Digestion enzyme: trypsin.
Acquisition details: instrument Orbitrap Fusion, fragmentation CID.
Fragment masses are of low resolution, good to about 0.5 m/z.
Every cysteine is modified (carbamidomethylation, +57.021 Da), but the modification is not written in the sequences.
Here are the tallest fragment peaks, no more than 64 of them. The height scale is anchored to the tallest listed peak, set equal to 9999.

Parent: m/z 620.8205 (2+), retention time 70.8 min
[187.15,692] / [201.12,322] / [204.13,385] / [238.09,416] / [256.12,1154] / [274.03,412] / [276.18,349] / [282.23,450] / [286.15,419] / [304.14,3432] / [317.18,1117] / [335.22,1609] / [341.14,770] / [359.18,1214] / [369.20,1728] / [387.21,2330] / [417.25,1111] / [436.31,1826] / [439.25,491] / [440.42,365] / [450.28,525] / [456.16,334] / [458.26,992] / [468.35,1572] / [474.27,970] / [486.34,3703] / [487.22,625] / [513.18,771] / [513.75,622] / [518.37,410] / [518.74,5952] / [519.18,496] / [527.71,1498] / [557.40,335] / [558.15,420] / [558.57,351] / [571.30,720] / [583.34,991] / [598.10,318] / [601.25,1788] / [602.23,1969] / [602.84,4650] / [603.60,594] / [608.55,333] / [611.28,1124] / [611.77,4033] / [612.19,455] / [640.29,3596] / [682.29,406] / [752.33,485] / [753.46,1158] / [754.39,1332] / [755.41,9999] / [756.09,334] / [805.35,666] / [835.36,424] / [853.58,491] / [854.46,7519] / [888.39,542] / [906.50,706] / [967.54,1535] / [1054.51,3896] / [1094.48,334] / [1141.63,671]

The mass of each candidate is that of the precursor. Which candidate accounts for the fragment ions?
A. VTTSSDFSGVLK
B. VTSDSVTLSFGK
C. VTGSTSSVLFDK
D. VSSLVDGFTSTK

D, sequence VSSLVDGFTSTK.

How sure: 0.99
Peak labels:
- y3, 335.22
- y4, 436.31
- y5, 583.34
- y6, 640.29
- y7, 755.41
- y8, 854.46
- y9, 967.54
- y10, 1054.51
- y10²⁺, 527.71
- y11, 1141.63
- y11²⁺, 571.30
- b2, 187.15
- b3, 274.03
- b4, 387.21
- b5, 486.34
- b6, 601.25
- b8, 805.35
- b9, 906.50
- b11, 1094.48
- y3-H2O, 317.18
- b3-H2O, 256.12
- b4-H2O, 369.20
- b5-H2O, 468.35
- b9-H2O, 888.39
- a4, 359.18
- a5, 458.26
- p-H2O²⁺, 611.77
- b5 13C, 487.22